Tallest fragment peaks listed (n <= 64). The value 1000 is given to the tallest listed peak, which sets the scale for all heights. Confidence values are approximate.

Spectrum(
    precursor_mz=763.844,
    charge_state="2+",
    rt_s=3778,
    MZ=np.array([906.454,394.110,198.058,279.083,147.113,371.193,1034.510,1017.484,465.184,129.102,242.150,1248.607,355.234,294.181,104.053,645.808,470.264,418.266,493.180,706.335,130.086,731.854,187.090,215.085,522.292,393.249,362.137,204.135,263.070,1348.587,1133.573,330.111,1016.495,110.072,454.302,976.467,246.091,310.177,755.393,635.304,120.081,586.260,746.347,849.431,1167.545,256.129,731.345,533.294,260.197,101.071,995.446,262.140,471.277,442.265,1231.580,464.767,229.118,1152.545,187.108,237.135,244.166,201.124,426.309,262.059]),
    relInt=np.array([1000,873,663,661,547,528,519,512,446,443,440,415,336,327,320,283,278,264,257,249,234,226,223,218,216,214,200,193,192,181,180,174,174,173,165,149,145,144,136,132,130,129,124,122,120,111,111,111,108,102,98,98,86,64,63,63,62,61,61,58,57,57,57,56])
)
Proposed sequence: MM[Oxidation]DVQGSTQDSAIK - 70% or M[Oxidation]MDVQGSTQDSAIK - 25%
Protein match: Protein disulfide-isomerase A4 (PDIA4, P13667) | Position in protein: 373-386 | Protein's organism: Homo sapiens | Observed mass: 1525.673 Da
What each peak is for the first candidate:
immonium Q	101.071
immonium M	104.053
y1-H2O	129.102
y1-NH3	130.086
y1	147.113
b2-CH4SO	215.085
y2	260.197
internal-M[Oxidation]D	263.070
b2	279.083
b3-CH4SO	330.111
internal-M[Oxidation]DV	362.137
b3	394.110
y4	418.266
a4	465.184
b4	493.180
y5	533.294
y8	849.431
y9	906.454
y10-H2O	1016.495
y10-NH3	1017.484
y10	1034.510
y11	1133.573
y12-NH3	1231.580
y12	1248.607

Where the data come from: Species sampled: Homo sapiens. Sample details: method: Q Exactive, LC-MS/MS. The peptide ions were fragmented by HCD.